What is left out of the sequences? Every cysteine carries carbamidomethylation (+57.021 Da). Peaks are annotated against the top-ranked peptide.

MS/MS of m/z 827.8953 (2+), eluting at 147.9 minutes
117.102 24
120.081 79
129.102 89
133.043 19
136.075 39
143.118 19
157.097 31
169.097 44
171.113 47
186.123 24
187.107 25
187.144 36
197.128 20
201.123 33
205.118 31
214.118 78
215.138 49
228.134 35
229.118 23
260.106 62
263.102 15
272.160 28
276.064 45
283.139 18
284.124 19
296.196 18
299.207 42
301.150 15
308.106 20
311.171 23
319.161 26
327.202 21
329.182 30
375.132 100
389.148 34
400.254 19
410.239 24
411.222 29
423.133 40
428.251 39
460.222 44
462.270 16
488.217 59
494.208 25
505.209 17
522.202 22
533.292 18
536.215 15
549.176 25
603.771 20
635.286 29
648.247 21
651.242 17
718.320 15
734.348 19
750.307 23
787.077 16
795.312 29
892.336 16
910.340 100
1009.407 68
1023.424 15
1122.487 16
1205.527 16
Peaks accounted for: 120.081 Imm-F | 133.043 Imm-C(cam) | 187.107 y2-H2O | 205.118 y2 | 214.118 int(GGV) | 228.134 int(LGG) | 260.106 b2 | 272.160 int(TLG) | 301.150 y4-H2O | 319.161 y4 | 327.202 int(LGGV) | 329.182 int(TLGG) | 375.132 b3 | 389.148 int(CDI) | 423.133 int(CFD) | 460.222 a4 | 488.217 b4 | 522.202 int(CFDV) | 533.292 y6 | 536.215 int(DICF) | 549.176 int(CDIC) | 648.247 b5 | 795.312 b6 | 892.336 b7-H2O | 910.340 b7 | 1009.407 b8 | 1122.487 b9 | 1205.527 b10-H2O
Candidates, best first:
1. VCDICFDVLTLGGVS [confident]
Elemental formula: C71H115N17O24S2 | Monoisotopic mass: 1653.7742 Da | Precursor error: +1.1 ppm | Protein match: Ankyrin repeat and FYVE domain containing 1 (ankfy1, A0A8C4E7S8) | Residues: 1150-1164 | Residues the ladder does not order: V1-C2, T10-L11, V14-S15

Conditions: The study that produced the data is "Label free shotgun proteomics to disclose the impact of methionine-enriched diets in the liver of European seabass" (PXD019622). The specimen is from Dicentrarchus labrax. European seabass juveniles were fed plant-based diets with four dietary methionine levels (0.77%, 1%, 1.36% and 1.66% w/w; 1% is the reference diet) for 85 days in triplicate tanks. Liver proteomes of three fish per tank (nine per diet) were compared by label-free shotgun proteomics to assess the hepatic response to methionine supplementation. Sample details: material: liver; time: 85 days of feeding. For digestion, trypsin was used. Instrument = Q Exactive.